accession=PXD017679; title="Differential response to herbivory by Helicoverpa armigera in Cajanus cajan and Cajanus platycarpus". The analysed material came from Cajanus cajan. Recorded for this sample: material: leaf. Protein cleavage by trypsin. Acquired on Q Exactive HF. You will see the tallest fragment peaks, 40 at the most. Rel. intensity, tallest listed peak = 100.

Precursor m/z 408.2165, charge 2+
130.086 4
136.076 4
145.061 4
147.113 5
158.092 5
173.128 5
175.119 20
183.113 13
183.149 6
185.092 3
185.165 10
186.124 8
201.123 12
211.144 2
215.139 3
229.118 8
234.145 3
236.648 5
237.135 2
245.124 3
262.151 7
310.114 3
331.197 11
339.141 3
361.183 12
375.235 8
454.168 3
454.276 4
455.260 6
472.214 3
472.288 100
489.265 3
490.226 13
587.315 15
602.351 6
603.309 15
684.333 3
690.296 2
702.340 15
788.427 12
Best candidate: LDDPISR
Estimated probability: 99%
Other possibilities: none in contention
PTMs: none
Mass error: -0.0 ppm
Explained intensity: 60%
Bond coverage: 6 of 6
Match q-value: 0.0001
Source protein: Embryo-specific protein ATS3B (KK1_016332, A0A151T477)
Residues: 85-91
Protein's organism: Cajanus cajan
Precursor neutral mass: 814.418 Da
Peaks accounted for: 175.119 y1, 262.151 y2, 375.235 y3, 472.288 y4, 236.648 y4++, 587.315 y5, 702.340 y6, 229.118 b2, 158.092 y1-NH3, 245.124 y2-NH3, 454.276 y4-H2O, 455.260 y4-NH3, 684.333 y6-H2O, 201.123 a2, 183.149 int PI-CO, 211.144 int PI